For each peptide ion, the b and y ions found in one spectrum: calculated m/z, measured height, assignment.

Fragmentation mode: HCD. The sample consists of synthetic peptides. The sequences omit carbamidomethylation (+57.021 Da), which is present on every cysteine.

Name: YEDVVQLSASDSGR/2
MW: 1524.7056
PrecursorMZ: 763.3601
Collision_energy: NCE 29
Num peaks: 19
175.119 40 y1
232.140 30 y2
293.113 380 b2
319.172 260 y3
408.140 999 b3
434.199 60 y4
507.209 420 b4
521.231 190 y5
592.269 330 y6
606.277 110 b5
679.301 979 y7
734.336 40 b6
792.385 679 y8
847.420 30 b7
920.443 919 y9
1019.512 669 y10
1118.580 110 y11
1233.607 210 y12
1362.650 20 y13

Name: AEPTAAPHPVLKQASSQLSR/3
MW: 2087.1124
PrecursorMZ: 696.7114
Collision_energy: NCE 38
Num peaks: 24
175.119 180 y1
201.087 300 b2
262.151 70 y2
375.235 70 y3
502.778 90 y9^2
503.294 60 y4
559.320 50 y10^2
590.326 100 y5
657.380 529 y12^2
677.358 380 y6
725.910 130 y13^2
748.395 539 y7
774.436 340 y14^2
809.955 90 y15^2
845.473 240 y16^2
876.453 519 y8
895.997 300 y17^2
944.524 180 y18^2
1004.548 350 y9
1117.632 280 y10
1216.701 100 y11
1313.754 999 y12
1450.812 50 y13
1547.865 80 y14

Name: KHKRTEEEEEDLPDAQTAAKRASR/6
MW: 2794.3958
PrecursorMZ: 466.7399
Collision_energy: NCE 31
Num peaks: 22
175.119 70 y1
266.161 30 b2
309.196 10 y5^2
333.188 10 y3
344.714 90 y6^2
353.872 20 y10^3
380.233 80 y7^2
389.863 10 b9^3
392.214 40 y11^3
424.565 999 y12^3
430.757 180 y8^2
455.249 30 b7^2
471.220 10 b11^3
494.786 130 y9^2
519.770 90 b8^2
530.305 380 y10^2
584.291 160 b9^2
587.818 539 y11^2
636.344 110 y12^2
648.813 70 b10^2
706.326 430 b11^2
762.868 30 b12^2

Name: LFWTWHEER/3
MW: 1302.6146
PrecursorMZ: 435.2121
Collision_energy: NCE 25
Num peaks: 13
175.119 40 y1
261.160 110 b2
285.635 50 y4^2
304.162 80 y2
378.675 140 y5^2
429.199 200 y6^2
433.204 70 y3
522.238 999 y7^2
570.263 190 y4
595.773 490 y8^2
756.342 230 y5
857.390 250 y6
1043.469 10 y7

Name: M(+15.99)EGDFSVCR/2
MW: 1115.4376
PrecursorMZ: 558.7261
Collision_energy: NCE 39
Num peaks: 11
175.119 430 y1
277.085 180 b2
334.107 70 b3
335.150 380 y2
434.218 340 y3
449.134 60 b4
521.250 949 y4
668.318 999 y5
783.345 250 y6
840.367 679 y7
969.409 190 y8

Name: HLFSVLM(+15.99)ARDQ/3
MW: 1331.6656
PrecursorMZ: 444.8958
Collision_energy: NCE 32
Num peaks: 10
147.076 999 y1
251.150 639 b2
398.219 170 b3
418.204 160 y3
485.251 340 b4
489.242 769 y4
584.319 320 b5
636.277 709 y5
697.403 140 b6
749.361 220 y6